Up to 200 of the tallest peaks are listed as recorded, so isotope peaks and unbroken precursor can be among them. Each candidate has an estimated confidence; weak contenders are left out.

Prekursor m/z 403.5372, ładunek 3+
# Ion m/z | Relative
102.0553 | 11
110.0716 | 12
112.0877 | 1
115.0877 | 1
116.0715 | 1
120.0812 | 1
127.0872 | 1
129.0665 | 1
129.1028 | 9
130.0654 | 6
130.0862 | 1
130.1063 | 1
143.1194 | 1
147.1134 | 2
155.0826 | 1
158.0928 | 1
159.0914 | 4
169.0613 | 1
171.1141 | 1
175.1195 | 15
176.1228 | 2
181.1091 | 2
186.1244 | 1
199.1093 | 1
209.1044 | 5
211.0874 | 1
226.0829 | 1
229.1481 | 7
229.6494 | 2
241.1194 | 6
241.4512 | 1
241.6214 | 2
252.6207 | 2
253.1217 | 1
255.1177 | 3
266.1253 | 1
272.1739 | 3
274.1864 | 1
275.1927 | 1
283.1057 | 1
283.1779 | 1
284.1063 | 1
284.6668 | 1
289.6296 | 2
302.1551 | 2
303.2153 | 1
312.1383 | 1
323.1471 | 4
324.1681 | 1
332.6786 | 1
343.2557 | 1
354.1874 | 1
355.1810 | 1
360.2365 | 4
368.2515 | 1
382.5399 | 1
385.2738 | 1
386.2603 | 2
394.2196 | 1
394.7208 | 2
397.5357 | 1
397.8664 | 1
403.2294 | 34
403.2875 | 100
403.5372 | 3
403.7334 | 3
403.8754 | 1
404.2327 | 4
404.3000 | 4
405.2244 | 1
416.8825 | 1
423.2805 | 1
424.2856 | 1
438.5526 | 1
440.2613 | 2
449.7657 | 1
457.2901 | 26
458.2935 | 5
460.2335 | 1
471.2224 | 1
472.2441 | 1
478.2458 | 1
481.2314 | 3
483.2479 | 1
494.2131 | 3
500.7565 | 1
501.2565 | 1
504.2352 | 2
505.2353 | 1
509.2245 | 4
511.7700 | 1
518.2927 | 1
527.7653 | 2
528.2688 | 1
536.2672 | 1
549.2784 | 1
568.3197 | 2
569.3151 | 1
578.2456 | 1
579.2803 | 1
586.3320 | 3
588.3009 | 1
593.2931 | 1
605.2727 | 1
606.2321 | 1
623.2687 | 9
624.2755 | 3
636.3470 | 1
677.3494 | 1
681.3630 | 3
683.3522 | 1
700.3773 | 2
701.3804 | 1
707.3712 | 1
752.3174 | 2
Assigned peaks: {"175.1195": "y1", "303.2153": "y2", "360.2365": "y3", "457.2901": "y4", "229.1481": "y4 2+", "586.3320": "y5", "700.3773": "y6", "472.2441": "y8 2+", "500.7565": "y9 2+", "536.2672": "y10 2+", "209.1044": "b2", "266.1253": "b3", "323.1471": "b4", "509.2245": "b5", "255.1177": "b5 2+", "623.2687": "b6", "312.1383": "b6 2+", "752.3174": "b7", "158.0928": "y1-NH3", "440.2613": "y4-NH3", "568.3197": "y5-H2O", "284.6668": "y5-H2O 2+", "683.3522": "y6-NH3", "527.7653": "y10-NH3 2+", "181.1091": "a2", "481.2314": "a5", "397.5357": "precursor-H2O 3+", "397.8664": "precursor-NH3 3+", "403.5372": "precursor 3+", "127.0872": "int(PG-CO)", "129.0665": "int(AG)", "155.0826": "int(PG)", "186.1244": "int(GK)", "283.1779": "int(PGK)", "102.0553": "imm. E", "110.0716": "imm. H", "112.0877": "imm. R-NH3", "159.0914": "imm. W", "176.1228": "y1 iso1", "229.6494": "y4 2+ iso1", "403.8754": "precursor 3+ iso1", "458.2935": "y4 iso1", "501.2565": "y9 2+ iso1", "528.2688": "y10-NH3 2+ iso1", "624.2755": "b6 iso1", "701.3804": "y6 iso1"}
Leading candidate: HAGGWNEPGKR (99%)
Modified residues: none; Formula: C52H77N19O15; Calculated mass: 1207.5847 Da; Backbone bonds with an ion: 10 of 10; From protein: Uncharacterized protein (SAMN02745219_02902, A0A1M6KKW4); Neutral mass: 1207.590 Da; Order not fixed by the main ion series: none

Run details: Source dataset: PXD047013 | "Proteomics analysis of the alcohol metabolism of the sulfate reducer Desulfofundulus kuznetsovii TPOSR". Sample from Desulfofundulus sp. TPOSR. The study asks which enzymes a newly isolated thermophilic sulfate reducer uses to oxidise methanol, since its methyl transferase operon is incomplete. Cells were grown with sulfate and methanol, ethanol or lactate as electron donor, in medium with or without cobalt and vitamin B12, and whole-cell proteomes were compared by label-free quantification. The sample: strain: TPOSR (DSM 110707); genome: GCF_011393055.1; material: cells; treatment: lactate (20 mM) as electron donor; time: mid-exponential phase. Protease for the digest: trypsin. Peptides were fragmented with HCD and the spectra were recorded on Orbitrap Exploris 480.